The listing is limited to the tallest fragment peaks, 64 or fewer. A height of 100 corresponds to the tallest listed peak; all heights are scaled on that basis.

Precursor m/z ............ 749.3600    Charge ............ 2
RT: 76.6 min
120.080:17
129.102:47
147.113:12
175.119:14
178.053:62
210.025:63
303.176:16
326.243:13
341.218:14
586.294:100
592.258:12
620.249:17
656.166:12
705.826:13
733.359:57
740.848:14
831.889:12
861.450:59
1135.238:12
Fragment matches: F immonium at 120.080, y1 at 175.119, y2 at 303.176, y5 at 586.294, b6-NH3 at 620.249, y6 at 733.359, parent-NH3++ at 740.848, y7 at 861.450
Assignment: GFGNNFKFPGEQR, probable
Mods: none
Chemical formula: C68H96N20O19
Calculated mass: 1496.7161 Da
Error: -7.1 ppm
Share of listed intensity explained: 52%
Cleavages seen: 5 of 12
From protein: Transitional endoplasmic reticulum ATPase homolog 1 (cdc-48.1, P54811)
Protein positions: 778-790
Measured neutral mass: 1496.705 Da
Order not shown by the fragments: G1-F6, P9-E11

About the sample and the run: Source organism: Caenorhabditis elegans. Sample details: material: whole worms; extract: tryptic digest of worm lysate. Protease: trypsin. The experiment used Q Exactive as its mass spectrometer.